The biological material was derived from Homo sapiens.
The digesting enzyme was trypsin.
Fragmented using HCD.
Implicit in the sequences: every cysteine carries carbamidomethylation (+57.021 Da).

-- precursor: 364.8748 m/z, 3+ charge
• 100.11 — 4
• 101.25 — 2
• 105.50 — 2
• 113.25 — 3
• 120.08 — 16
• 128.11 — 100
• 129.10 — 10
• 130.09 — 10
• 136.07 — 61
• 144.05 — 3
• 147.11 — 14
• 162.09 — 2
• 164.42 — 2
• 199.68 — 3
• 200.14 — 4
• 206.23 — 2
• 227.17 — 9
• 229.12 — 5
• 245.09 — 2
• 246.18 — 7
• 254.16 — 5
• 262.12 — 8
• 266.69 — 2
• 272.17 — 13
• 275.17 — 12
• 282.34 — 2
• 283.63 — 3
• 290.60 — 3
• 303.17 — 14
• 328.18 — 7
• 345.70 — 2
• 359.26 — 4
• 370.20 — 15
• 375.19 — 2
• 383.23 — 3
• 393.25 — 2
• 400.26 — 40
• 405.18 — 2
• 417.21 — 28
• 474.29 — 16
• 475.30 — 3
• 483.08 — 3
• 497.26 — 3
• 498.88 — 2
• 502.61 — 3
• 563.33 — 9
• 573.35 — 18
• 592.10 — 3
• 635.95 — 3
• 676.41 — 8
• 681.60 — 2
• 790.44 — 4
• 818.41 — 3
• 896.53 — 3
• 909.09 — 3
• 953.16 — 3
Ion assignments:
147.11  y1 +K
400.26  y3 +PR
563.33  y4 +Y
676.41  y5 +L
790.44  y6 +N
303.17  b2 +[Acetyl]-IF
417.21  b3 +N
129.10  y1-H2O
130.09  y1-NH3
383.23  y3-NH3
128.11  a1
275.17  a2
254.16  int PR
262.12  int FN
120.08  imm. F
136.07  imm. Y
Putative peptide: [Acetyl]-IFNLYPRK
Confidence: very likely
PTMs: acetylation on the N-terminus | Elemental formula: C53H81N13O12 | Calculated mass: 1091.6128 Da | Measured neutral mass: 1091.603 Da | Order not fixed by the main ion series: I1-F2, P6-R7